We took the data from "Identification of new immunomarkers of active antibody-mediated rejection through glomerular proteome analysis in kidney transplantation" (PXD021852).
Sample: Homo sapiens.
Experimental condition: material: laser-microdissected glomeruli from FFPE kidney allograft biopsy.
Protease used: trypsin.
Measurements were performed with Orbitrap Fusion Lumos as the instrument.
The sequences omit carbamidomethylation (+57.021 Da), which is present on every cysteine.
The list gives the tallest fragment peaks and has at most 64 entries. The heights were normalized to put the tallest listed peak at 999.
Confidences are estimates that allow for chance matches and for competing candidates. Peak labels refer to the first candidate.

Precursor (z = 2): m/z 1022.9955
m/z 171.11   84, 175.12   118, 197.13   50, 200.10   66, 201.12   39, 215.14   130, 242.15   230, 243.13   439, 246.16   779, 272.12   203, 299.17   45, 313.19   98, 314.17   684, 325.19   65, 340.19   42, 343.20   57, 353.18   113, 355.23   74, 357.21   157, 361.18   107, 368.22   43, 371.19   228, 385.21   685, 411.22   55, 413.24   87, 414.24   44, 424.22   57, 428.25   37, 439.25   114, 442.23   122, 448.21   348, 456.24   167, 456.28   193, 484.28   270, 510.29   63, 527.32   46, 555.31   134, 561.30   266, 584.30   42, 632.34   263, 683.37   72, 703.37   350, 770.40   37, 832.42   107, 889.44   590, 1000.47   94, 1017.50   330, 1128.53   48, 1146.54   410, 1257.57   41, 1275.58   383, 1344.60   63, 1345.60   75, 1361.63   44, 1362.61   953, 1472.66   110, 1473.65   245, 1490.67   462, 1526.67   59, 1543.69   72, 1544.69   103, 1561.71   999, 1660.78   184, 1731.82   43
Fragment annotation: {"y1 +R": 175.12, "y2 +A": 246.16, "y3 +D": 361.18, "y4 +S": 448.21, "y5 +L": 561.30, "y6 +A": 632.34, "y7 +A": 703.37, "y8 +E": 832.42, "y9 +G": 889.44, "y10 +Q": 1017.50, "y11 +Q[Deamidated]": 1146.54, "y12 +E": 1275.58, "y13 +S": 1362.61, "y14 +Q": 1490.67, "y15 +A": 1561.71, "y16 +V": 1660.78, "y17 +A": 1731.82, "b2 +LE": 243.13, "b3 +A": 314.17, "b4 +A": 385.21, "b5 +V": 484.28, "b6 +A": 555.31, "b7 +Q": 683.37, "b8 +S": 770.40, "y10-NH3": 1000.47, "y11-H2O": 1128.53, "y12-H2O": 1257.57, "y13-H2O": 1344.60, "y14-H2O": 1472.66, "y14-NH3": 1473.65, "y15-H2O": 1543.69, "y15-NH3": 1544.69, "a2": 215.14, "a4": 357.21, "a5": 456.28, "a6": 527.32, "internal AV": 171.11, "internal AQ": 200.10, "internal LS": 201.12, "internal AAV": 242.15, "internal EAA": 272.12, "internal VAQ": 299.17, "internal AAVA": 313.19, "internal AALS": 343.20, "internal EAAV": 371.19, "y13-H2O iso1": 1345.60}
ID: LEAAVAQSEQ[Deamidated]QGEAALSDAR
Confidence: almost certain, 99%
Could also be: none found
PTMs: deamidation on Q10; Formula: C83H137N25O35; Monoisotopic mass: 2043.9709 Da; Precursor mass error: +2.7 ppm; Backbone bonds with an ion: 18 of 19; Observed mass: 2043.976 Da; Residues whose order the peaks leave open: L1-E2